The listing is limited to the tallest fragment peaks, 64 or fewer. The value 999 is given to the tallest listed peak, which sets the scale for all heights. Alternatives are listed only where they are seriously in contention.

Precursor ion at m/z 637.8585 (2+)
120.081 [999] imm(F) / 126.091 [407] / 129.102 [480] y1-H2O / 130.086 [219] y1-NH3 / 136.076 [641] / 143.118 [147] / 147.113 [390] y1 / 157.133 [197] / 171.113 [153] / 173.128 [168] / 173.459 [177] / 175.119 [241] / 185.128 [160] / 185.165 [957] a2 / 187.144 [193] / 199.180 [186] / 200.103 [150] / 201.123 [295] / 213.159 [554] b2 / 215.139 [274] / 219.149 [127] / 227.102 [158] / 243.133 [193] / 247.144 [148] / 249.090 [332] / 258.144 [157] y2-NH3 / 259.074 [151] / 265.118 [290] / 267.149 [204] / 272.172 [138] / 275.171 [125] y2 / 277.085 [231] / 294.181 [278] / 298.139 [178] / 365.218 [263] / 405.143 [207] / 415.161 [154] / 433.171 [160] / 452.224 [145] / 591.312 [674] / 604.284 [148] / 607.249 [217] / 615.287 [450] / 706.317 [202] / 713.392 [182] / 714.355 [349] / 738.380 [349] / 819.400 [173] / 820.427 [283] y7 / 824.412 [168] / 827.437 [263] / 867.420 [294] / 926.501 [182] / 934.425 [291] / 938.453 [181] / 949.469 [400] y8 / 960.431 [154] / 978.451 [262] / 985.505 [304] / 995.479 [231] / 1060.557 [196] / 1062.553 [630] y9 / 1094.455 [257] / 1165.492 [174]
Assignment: VIIENANFVQK
Assignment confidence: high
PTMs: none; Chemical formula: C58H95N15O17; Calculated mass: 1273.7030 Da; Bond coverage: 5 of 10
Apparently also in the isolation window: M[+15.9949]EQEFPEAFK [z=2] - b2 277.09, y2 294.18, y3 365.22, b3 405.14, y5 591.31, y6 738.38, y7 867.42, y8 995.48

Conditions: Proteins were subjected to digestion with trypsin. MS instrument: Orbitrap Fusion | fragmentation: HCD.